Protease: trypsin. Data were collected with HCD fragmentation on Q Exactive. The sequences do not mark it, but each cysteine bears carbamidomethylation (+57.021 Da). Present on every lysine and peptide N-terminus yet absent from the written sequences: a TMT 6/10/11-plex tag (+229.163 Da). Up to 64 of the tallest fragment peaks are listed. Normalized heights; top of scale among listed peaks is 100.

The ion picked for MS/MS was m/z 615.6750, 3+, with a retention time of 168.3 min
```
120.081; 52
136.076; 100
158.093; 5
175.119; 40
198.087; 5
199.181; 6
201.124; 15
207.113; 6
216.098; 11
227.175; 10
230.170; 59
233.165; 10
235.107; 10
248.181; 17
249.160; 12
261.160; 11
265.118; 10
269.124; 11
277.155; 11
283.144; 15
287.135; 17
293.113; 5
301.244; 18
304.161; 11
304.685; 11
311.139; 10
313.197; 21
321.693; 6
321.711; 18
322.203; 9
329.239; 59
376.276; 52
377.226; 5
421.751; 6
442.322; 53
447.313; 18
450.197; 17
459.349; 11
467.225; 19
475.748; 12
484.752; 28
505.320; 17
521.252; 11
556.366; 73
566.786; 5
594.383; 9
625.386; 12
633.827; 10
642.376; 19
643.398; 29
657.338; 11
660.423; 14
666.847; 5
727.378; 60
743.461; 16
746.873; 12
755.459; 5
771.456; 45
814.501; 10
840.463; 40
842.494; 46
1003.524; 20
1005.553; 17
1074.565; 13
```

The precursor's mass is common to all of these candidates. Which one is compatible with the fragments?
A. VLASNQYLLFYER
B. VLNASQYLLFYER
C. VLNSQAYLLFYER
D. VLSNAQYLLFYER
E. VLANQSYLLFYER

C fits best. Ion matches (b and y): 10 for A, 11 for B, 14 for C, 11 for D and 11 for E.

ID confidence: high, 99%
What each peak is: 175.12 (y1); 304.16 (y2); 467.23 (y3); 727.38 (y5); 840.46 (y6); 1003.52 (y7); 1074.57 (y8); 329.24 (b1); 442.32 (b2); 556.37 (b3); 643.40 (b4); 771.46 (b5); 842.49 (b6); 1005.55 (b7); 158.09 (y1-17); 287.14 (y2-17); 450.20 (y3-17); 625.39 (b4-18); 301.24 (a1); 743.46 (a5); 814.50 (a6); 198.09 (internal SQ-18); 199.18 (internal LL-28); 207.11 (internal AY-28); 216.10 (internal SQ); 227.18 (internal LL); 233.17 (internal LF-28); 235.11 (internal AY); 249.16 (internal YL-28); 261.16 (internal LF); 265.12 (internal YE-28); 277.16 (internal YL); 283.14 (internal FY-28); 293.11 (internal YE); 311.14 (internal FY); 120.08 (immonium F); 136.08 (immonium Y); 230.17 (cleaved tag)